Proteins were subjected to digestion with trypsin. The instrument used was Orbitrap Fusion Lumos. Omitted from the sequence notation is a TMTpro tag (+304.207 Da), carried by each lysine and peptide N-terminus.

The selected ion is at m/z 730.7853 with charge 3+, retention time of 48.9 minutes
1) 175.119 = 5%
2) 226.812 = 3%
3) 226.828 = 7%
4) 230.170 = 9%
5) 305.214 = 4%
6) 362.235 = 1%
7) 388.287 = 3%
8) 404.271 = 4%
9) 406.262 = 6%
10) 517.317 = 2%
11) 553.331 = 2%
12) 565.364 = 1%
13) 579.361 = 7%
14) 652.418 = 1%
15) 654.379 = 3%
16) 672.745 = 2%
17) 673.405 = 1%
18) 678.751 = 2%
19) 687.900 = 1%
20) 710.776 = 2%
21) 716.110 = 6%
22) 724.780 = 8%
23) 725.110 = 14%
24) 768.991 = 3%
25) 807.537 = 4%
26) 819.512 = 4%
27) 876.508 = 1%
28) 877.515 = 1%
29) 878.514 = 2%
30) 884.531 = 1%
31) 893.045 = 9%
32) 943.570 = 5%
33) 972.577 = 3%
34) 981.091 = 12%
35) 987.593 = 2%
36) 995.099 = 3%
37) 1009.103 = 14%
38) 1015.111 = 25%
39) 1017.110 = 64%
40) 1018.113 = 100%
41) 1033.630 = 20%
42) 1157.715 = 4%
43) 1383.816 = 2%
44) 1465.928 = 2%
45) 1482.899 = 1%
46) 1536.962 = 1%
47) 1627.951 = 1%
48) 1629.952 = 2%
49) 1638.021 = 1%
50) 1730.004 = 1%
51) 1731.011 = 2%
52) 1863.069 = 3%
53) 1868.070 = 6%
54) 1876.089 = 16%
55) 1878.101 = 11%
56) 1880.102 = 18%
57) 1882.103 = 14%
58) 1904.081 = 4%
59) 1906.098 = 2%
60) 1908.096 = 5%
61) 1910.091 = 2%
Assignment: TFTAKPETVKR
Est. probability: 0.99
PTMs: only the fixed ones | Precursor error: -0.6 ppm | Cleavages seen: 7 of 10 | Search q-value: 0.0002 | Neutral mass: 2189.334 Da
Peak annotations:
175.119  y(1)
305.214  cleaved tag
404.271  y(4)^2+
406.262  b(1)
517.317  y(6)^2+
553.331  b(2)
579.361  b(5)^2+
654.379  b(3)
724.780  parent-H2O^3+
725.110  parent-NH3^3+
768.991  y(8)^2+
807.537  y(4)
819.512  y(9)^2+
884.531  y(10)-NH3^2+
893.045  y(10)^2+
1033.630  y(6)
1157.715  b(5)
1383.816  b(7)
1465.928  y(7)
1536.962  y(8)
1638.021  y(9)